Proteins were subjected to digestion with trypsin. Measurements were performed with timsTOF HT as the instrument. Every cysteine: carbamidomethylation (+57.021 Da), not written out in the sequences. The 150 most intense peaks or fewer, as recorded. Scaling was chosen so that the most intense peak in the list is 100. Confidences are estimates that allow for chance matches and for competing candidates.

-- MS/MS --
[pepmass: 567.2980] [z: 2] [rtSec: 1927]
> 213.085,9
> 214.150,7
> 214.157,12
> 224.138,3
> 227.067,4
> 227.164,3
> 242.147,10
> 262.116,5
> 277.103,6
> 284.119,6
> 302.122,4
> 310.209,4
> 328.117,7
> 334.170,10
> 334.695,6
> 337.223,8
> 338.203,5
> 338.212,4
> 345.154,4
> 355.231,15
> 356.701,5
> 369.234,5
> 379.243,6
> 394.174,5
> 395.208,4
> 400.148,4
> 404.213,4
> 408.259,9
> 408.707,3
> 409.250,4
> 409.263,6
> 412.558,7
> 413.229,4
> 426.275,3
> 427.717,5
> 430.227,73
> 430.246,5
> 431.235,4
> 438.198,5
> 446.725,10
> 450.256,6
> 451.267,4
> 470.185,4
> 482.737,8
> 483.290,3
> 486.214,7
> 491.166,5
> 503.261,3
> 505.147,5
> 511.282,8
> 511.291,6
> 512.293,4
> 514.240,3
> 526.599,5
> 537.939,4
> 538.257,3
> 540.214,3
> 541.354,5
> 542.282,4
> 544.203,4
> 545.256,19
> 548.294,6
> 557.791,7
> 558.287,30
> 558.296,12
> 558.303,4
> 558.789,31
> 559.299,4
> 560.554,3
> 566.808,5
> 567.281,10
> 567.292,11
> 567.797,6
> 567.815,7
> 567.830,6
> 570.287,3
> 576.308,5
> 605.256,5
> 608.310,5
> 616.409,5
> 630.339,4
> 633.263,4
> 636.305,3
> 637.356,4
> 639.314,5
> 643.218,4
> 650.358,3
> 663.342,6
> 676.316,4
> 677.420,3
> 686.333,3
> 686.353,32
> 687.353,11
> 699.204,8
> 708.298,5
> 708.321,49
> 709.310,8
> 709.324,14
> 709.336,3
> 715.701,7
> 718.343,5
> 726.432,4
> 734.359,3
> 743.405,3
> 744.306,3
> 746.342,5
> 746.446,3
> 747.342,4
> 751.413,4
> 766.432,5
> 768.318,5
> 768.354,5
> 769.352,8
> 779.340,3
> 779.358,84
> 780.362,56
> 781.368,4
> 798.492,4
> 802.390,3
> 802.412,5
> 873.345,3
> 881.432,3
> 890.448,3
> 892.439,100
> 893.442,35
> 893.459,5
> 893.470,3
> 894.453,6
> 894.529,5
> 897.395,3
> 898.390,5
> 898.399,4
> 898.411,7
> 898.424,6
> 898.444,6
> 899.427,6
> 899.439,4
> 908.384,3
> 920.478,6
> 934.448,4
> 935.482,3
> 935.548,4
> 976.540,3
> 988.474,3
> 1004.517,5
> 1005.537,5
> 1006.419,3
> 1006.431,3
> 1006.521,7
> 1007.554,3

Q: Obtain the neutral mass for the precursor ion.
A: A neutral mass of 1132.581 Da follows from (m/z − 1.00728) × 2.

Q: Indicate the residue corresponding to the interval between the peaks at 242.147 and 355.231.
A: Between the peaks lies a gap of 113.084, matching leucine or isoleucine (L/I), for which the residue mass is 113.084.

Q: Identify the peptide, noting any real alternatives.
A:
1. QIIAYDPDAK (prob. 0.99)

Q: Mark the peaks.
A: 214.16 is a2, 224.14 is b2-H2O, 242.15 is b2, 337.22 is b3-H2O, 338.20 is b3-NH3, 355.23 is b3, 408.26 is b4-H2O, 409.25 is b4-NH3, 426.28 is b4, 430.23 is y4, 446.73 is y8++, 503.26 is y9++, 545.26 is y5, 558.29 is parent-H2O++, 558.79 is parent-NH3++, 567.29 is parent++, 567.80 is parent++ iso1, 686.35 is b6-H2O, 687.35 is b6-H2O iso1, 708.32 is y6, 709.32 is y6 iso1, 779.36 is y7, 780.36 is y7 iso1, 781.37 is y7 iso2, 892.44 is y8, 893.44 is y8 iso1, 894.45 is y8 iso2, 898.42 is b8-H2O, 899.43 is b8-H2O iso1, 1005.54 is y9